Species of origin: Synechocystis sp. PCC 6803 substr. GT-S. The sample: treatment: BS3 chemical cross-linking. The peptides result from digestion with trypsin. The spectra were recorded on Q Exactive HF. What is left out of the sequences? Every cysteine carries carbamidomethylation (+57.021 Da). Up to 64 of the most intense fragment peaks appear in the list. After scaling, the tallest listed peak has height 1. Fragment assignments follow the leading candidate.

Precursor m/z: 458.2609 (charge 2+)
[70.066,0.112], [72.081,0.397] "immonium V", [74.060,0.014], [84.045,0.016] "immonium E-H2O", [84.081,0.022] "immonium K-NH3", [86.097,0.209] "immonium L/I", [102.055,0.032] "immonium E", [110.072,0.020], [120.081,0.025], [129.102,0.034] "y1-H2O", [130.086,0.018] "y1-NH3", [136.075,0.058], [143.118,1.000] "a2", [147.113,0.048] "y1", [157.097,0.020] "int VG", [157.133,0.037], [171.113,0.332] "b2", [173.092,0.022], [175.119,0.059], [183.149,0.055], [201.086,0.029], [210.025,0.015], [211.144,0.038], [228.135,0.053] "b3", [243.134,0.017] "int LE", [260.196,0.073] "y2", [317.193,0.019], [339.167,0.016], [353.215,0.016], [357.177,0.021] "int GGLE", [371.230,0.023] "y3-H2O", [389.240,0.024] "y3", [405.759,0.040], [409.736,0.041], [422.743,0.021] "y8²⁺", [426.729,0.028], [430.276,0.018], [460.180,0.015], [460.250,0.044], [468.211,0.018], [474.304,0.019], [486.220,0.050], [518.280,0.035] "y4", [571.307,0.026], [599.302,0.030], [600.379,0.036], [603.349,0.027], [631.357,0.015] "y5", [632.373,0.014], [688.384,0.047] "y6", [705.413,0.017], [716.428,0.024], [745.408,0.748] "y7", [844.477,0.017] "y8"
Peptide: AVGGLEELK (prob. 99%)
Mods: none
Formula: C40H70N10O14
Calculated monoisotopic mass: 914.5073 Da
Mass error: -0.1 ppm
Matched intensity: 77%
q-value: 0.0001
From protein: Uncharacterized AAA domain-containing protein ycf46 (slr0374, Q55589)
Protein positions: 228-236
Taxon: Synechocystis sp.